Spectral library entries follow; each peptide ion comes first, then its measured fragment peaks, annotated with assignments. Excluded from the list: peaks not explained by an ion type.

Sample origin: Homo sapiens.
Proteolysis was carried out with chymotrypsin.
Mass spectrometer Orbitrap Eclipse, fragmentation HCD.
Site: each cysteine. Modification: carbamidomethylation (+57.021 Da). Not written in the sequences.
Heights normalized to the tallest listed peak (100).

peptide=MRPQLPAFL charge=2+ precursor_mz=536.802
120.081 74 immonium F
132.102 17 y1
261.159 12 y2-H2O
271.122 9 b2-NH3
279.170 34 y2
288.149 5 b2
313.675 6 b5²⁺
316.166 6 PAF internal
332.197 16 y3-H2O
339.203 4 PQL internal
362.202 15 b6²⁺
397.721 6 b7²⁺
447.261 13 y4
471.259 4 b8²⁺
513.261 13 b4
598.349 26 a5
626.344 50 b5
766.438 33 a7
794.432 100 b7
913.505 21 a8
941.500 32 b8
ID confidence: very high

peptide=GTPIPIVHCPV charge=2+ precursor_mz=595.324
131.081 6 a2
159.077 6 b2
215.139 20 y2
238.119 38 b3-H2O
256.129 18 b3
310.213 5 PIV internal
341.218 10 a4
369.218 5 b4
375.169 15 y3
397.165 11 VHC internal
411.221 27 y7²⁺
447.272 21 PIVH internal
512.228 19 y4
516.293 6 y9²⁺
607.302 69 PIVHC internal
611.297 10 y5
821.432 100 y7
1031.567 8 y9
ID confidence: very high

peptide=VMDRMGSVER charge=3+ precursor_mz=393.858
158.092 10 y1-NH3
175.118 47 y1
203.121 18 a2
245.636 12 y4²⁺
385.219 15 y3-H2O
417.716 46 y7²⁺
475.229 46 y8²⁺
490.265 32 y4
540.750 100 y9²⁺
547.281 29 y5
678.319 29 y6
932.423 13 y8-NH3
ID confidence: very high

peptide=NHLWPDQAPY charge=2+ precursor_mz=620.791
136.075 2 immonium Y
141.102 2 AP-CO internal
169.097 3 AP internal
182.081 2 y1
213.087 4 PD internal
235.082 3 b2-NH3
252.109 21 b2
279.134 100 y2
341.146 8 PDQ internal
347.183 3 b3-H2O
348.167 4 b3-NH3
350.172 6 y3
365.194 44 b3
382.180 2 b6²⁺
412.183 6 PDQA internal
523.278 5 a4
527.227 1 WPDQ internal
534.248 4 b4-NH3
551.273 29 b4
690.304 1 y6
763.353 5 b6
863.410 1 a7
891.411 9 b7
934.454 5 a8
944.440 1 b8-H2O
945.423 3 b8-NH3
962.449 16 b8
ID confidence: very high